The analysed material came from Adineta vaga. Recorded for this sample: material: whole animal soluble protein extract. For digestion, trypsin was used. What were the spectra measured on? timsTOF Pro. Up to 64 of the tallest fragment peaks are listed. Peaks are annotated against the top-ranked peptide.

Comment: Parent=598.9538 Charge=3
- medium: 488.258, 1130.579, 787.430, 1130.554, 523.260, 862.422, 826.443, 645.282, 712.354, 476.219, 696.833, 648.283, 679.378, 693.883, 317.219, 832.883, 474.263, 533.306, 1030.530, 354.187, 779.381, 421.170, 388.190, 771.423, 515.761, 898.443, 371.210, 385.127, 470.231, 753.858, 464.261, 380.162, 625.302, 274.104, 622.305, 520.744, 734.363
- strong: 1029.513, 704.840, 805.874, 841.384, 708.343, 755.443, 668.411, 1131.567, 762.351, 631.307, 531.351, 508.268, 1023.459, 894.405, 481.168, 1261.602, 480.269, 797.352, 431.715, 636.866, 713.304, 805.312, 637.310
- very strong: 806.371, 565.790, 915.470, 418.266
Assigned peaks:
317.219 y3
418.266 y4
531.351 y5
755.443 y7
915.470 y8
1029.513 y9
1130.554 y10
565.790 y10 2+
1261.602 y11
631.307 y11 2+
704.840 y12 2+
762.351 y13 2+
805.874 y14 2+
841.384 y15 2+
898.443 y8-NH3
622.305 y11-H2O 2+
797.352 y14-NH3 2+
832.883 y15-NH3 2+
274.104 int(ASD)
380.162 int(FMT)
385.127 int(C(cam)AH(ox))
421.170 int(ASDF)
806.371 y14 2+ M+1
Candidate: LASDFMTNC(cam)AH(ox)ITLGK, long shot
Precursor neutral mass: 1793.840 Da